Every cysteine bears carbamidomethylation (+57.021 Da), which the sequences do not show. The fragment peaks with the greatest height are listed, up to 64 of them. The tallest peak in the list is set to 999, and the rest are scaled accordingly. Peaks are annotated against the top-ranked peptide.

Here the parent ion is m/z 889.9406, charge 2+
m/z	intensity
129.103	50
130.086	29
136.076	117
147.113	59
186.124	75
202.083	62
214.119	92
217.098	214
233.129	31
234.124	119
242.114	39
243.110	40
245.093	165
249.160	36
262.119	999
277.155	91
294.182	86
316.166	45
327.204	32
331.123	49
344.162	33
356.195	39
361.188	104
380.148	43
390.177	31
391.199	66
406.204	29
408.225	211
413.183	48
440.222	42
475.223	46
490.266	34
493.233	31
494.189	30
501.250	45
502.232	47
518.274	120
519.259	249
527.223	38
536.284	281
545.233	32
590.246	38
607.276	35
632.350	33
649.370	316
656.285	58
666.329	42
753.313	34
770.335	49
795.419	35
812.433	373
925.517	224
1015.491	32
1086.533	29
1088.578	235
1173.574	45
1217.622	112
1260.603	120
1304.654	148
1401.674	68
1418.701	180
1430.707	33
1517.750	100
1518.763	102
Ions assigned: 147.113: y1+ +K, 294.182: y2+ +F, 408.225: y3+ +N, 536.284: y4+ +Q, 649.370: y5+ +I, 812.433: y6+ +Y, 925.517: y7+ +L, 1088.578: y8+ +Y, 1217.622: y9+ +E, 1304.654: y10+ +S, 1418.701: y11+ +N, 262.119: b2+ +FN, 361.188: b3+ +V, 129.103: y1-H2O+, 130.086: y1-NH3+, 277.155: y2-NH3+, 391.199: y3-NH3+, 518.274: y4-H2O+, 519.259: y4-NH3+, 1401.674: y11-NH3+, 245.093: b2-NH3+, 344.162: b3-NH3+, 545.233: b5-NH3+, 234.124: a2+, 186.124: int NV-CO, 202.083: int NS, 214.119: int NV, 243.110: int QN, 331.123: int NSE, 356.195: int IQN, 380.148: int SEY, 390.177: int QNF, 440.222: int YLY, 493.233: int SEYL, 494.189: int NSEY, 136.076: immonium Y
Candidate sequences:
1. FNVNSEYLYIQNFK	near certain, 99%
Formula: C84H119N19O24
Monoisotopic mass: 1777.8675 Da
Mass error: -0.5 ppm
Intensity explained: 77%
Bonds covered: 12 of 13
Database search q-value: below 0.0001
Protein: End binding 1 protein (FUG_LOCUS103818, A0A1B0P444)
Position in protein: 50-63
Taxon: Gibberella zeae
Probable second peptide in the scan: YPSGISSALNYTWYR (2+, m/z 889.43): 1086.533: y8+, 1173.574: y9+, 1260.603: y10+, 1430.707: y12+, 1517.750: y13+

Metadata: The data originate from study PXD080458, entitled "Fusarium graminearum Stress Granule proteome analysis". Sample source (organism): Fusarium graminearum. Recorded for this sample: extract: stress granule-enriched fraction. Enzyme used for proteolysis: trypsin. The measurements were made on Q Exactive.